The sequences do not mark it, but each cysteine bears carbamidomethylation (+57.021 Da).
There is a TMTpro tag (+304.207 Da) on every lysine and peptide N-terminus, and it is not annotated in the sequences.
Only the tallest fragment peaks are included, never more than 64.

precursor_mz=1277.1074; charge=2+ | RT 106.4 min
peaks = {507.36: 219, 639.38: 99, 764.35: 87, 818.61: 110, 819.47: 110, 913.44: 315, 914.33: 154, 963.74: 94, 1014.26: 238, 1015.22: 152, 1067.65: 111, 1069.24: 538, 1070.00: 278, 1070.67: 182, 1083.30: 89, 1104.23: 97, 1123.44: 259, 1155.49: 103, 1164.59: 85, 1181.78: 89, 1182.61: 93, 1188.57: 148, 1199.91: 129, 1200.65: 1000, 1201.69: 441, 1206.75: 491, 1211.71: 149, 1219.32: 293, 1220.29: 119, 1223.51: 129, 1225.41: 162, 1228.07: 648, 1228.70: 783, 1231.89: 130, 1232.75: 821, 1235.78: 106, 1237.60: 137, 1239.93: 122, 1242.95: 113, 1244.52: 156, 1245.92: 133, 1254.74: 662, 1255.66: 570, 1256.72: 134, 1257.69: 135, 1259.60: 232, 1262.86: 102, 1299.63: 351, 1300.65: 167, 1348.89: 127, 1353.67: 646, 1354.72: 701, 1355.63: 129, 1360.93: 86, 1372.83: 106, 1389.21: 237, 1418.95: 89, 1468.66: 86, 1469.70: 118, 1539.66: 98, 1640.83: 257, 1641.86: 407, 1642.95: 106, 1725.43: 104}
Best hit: SDQYDTADVPTYEEVTPYR 0.90
Formula: C106[13C]7H166N24[15N]2O41
Mass error: +4.8 ppm
Species: Homo sapiens
Measured neutral mass: 2552.200 Da
Residues whose order the peaks leave open: S1-D2, Q3-D5, P10-E13, E14-R19
Labelled peaks: 507.36 (b2), 764.35 (y6), 913.44 (b5), 914.33 (b5 isotope), 1182.61 (b8-H2O), 1200.65 (b8), 1201.69 (b8 isotope), 1237.60 (y10-NH3), 1254.74 (y10), 1255.66 (y10 isotope), 1299.63 (b9), 1300.65 (b9 isotope), 1353.67 (y11), 1468.66 (y12), 1469.70 (a11), 1539.66 (y13), 1640.83 (y14)

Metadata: The sample originates from Homo sapiens. Sample details: strain: HEK293A; material: cells; extract: streptavidin pulldown of biotinylated proteins; multiplexed conditions: Galphaq(Q209L)-TurboID, Galphaq(wild type)-TurboID, TurboID-CaaX control. The sample was digested using trypsin. MS/MS on Orbitrap Fusion, fragmentation by CID. Fragments were measured at unit resolution, so match them within 0.5 m/z.